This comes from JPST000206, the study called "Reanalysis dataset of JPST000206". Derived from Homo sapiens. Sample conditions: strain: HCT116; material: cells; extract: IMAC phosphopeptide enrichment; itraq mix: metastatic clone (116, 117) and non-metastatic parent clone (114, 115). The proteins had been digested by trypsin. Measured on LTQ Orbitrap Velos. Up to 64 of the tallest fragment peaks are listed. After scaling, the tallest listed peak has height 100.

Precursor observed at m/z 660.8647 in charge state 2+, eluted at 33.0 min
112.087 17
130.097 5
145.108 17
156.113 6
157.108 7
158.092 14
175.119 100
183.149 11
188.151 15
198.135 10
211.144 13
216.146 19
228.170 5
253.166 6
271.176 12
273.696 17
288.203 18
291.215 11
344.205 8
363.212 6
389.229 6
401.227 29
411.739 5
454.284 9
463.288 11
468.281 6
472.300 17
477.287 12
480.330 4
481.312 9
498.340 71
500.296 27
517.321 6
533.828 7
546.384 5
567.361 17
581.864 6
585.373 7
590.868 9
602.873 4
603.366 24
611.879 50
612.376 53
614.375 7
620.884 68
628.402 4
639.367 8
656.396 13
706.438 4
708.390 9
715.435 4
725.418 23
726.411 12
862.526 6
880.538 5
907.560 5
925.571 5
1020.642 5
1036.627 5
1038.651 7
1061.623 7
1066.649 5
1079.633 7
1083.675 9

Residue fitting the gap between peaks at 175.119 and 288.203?
The interval measures 113.084 and matches leucine or isoleucine (L/I), residue mass 113.084.

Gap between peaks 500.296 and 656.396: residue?
Observed 156.100, residue mass 156.101, matched to arginine (R).

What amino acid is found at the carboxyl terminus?
R (arginine).

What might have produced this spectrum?
[+144.1021]-AQGVRS[+79.9663]PLLR (very strong, 99%)

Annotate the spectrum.
175.119 y1 +R, 288.203 y2 +L, 498.340 y4 +PL, 216.146 b1 +[+144.1021]-A, 344.205 b2 +Q, 401.227 b3 +G, 500.296 b4 +V, 656.396 b5 +R, 157.108 y1-H2O, 158.092 y1-NH3, 271.176 y2-NH3, 480.330 y4-H2O, 481.312 y4-NH3, 567.361 y5-H3PO4, 639.367 b5-NH3, 725.418 b6-H3PO4, 363.212 b6-H3PO4^2+, 411.739 b7-H3PO4^2+, 468.281 b8-H3PO4^2+, 188.151 a1, 472.300 a4, 628.402 a5, 611.879 prec-H3PO4^2+, 183.149 int PL-CO, 211.144 int PL, 112.087 R-NH3 immonium, 145.108 cleaved tag, 612.376 prec-H3PO4^2+ iso1, 726.411 b6-H3PO4 iso1